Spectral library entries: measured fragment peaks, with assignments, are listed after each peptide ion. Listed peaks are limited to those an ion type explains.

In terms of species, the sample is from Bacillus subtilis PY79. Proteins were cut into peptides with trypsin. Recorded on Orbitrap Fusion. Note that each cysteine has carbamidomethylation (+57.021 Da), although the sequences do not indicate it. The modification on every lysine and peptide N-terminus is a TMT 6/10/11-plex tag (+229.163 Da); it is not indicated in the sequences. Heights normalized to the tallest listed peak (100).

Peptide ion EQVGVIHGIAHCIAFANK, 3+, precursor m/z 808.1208
[110.07,36](immonium H) [181.11,4](int. AH-28) [195.09,8](int. HG) [209.10,8](int. AH) [230.17,39](intact tag) [246.13,4](int. CI-28) [274.12,3](int. CI) [298.10,10](int. HC) [308.17,8](int. IHG) [322.19,3](int. IAH)
[331.22,3](a1) [345.16,3](int. CIA) [359.21,9](b1) [369.14,6](int. AHC) [376.28,15](y1) [379.21,7](int. HGIA) [411.18,2](int. HCI) [482.22,5](int. IAHC) [487.27,16](b2) [490.32,17](y2)
[558.35,5](a3) [561.36,24](y3) [586.34,11](b3) [643.36,35](b4) [708.43,32](y4) [714.44,20](a5) [742.43,73](b5) [779.46,44](y5) [827.52,6](a6) [855.52,74](b6)
[892.55,21](y6) [964.58,7](a7) [992.58,48](b7) [1021.60,6](a8) [1035.55,3](y7-17) [1049.60,100](b8) [1052.58,28](y7) [1134.69,25](a9) [1162.68,36](b9) [1189.64,14](y8)
[1233.72,40](b10) [1260.68,7](y9) [1342.78,16](a11) [1370.78,13](b11) [1430.78,3](y11) [1502.81,15](a12) [1530.81,9](b12) [1643.90,6](b13) [1714.93,6](b14)
ID confidence: 99%

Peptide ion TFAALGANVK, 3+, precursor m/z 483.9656
[120.08,2](immonium F) [171.11,1](int. LG) [186.09,2](int. AN) [230.17,19](intact tag) [243.11,2](int. GAN) [303.22,1](a1) [331.22,6](b1) [359.25,1](y1-17) [376.28,57](y1) [450.29,3](a2)
[457.34,1](y2-18) [460.28,1](b2-18) [475.35,19](y2) [478.29,16](b2) [521.33,7](a3) [549.33,56](b3) [572.36,12](y3-17) [589.39,19](y3) [592.37,10](a4) [620.36,100](b4)
[643.40,3](y4-17) [660.43,4](y4) [700.42,12](y5-17) [705.45,3](a5) [717.45,10](y5) [733.45,16](b5) [762.47,1](a6) [790.47,31](b6) [833.51,2](a7) [861.51,6](b7)
[975.55,4](b8)
ID confidence: 99%

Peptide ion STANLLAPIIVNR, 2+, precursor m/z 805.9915
[158.09,6](y1-17) [175.12,46](y1) [230.17,100](intact tag) [272.14,16](y2-17) [282.18,12](int. LAP) [289.16,7](y2) [289.21,13](a1) [317.20,26](b1) [324.23,24](int. PII) [388.23,7](y3)
[390.26,11](a2) [395.27,8](int. LLAP) [418.25,27](b2) [461.29,11](a3) [489.29,19](b3) [575.34,11](a4) [603.33,88](b4) [688.42,18](a5) [694.43,14](y6-17) [711.45,40](y6)
[716.42,98](b5) [765.47,8](y7-17) [782.49,31](y7) [829.50,67](b6) [895.58,37](y8) [900.54,99](b7) [1008.66,11](y9) [1105.68,6](y10-17) [1110.67,8](b9) [1122.70,30](y10)
[1193.74,25](y11) [1294.79,19](y12)
ID confidence: 99%

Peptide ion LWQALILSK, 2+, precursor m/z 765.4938
[159.09,4](immonium W) [230.17,100](intact tag) [315.26,25](a1) [343.26,35](b1) [376.28,24](y1) [386.18,4](int. WQA) [463.31,13](y2) [529.34,12](b2) [576.39,26](y3) [629.40,4](a3)
[657.39,18](b3) [689.48,10](y4) [700.44,4](a4) [728.43,22](b4) [802.56,7](y5) [841.52,24](b5) [873.60,11](y6) [954.60,13](b6) [1001.66,4](y7) [1067.68,5](b7)
[1187.74,9](y8) [1529.99,36](prec)
ID confidence: 99%